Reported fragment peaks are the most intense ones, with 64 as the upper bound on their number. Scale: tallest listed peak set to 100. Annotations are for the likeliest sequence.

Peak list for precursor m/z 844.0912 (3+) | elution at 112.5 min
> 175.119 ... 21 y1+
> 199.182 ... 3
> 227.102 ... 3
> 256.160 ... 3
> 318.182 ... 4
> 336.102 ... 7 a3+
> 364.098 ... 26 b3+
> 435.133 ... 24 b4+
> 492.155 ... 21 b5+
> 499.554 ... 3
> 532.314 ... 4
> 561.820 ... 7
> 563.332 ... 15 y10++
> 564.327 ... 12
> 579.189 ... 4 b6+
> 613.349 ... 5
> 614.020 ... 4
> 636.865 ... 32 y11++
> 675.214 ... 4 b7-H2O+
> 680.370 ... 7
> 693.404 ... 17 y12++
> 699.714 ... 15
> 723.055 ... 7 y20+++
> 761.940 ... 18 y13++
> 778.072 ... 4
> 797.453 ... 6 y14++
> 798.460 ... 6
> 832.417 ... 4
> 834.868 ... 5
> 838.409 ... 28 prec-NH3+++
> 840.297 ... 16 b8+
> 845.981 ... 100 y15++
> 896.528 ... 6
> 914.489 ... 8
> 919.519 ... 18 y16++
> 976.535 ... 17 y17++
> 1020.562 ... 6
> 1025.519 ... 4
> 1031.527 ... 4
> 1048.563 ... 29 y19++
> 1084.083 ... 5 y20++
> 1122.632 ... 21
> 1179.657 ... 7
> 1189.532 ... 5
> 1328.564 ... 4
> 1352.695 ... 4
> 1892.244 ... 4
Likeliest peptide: C[Pyro-carbamidomethyl]GYAGSNFPAHIFPSMVGRPIIR
Estimated confidence: 0.70
Neutral mass: 2529.252 Da

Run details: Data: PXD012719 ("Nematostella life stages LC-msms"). The sample is from Nematostella vectensis. Proteins were proteolysed with trypsin. Instrument: Q Exactive, HCD.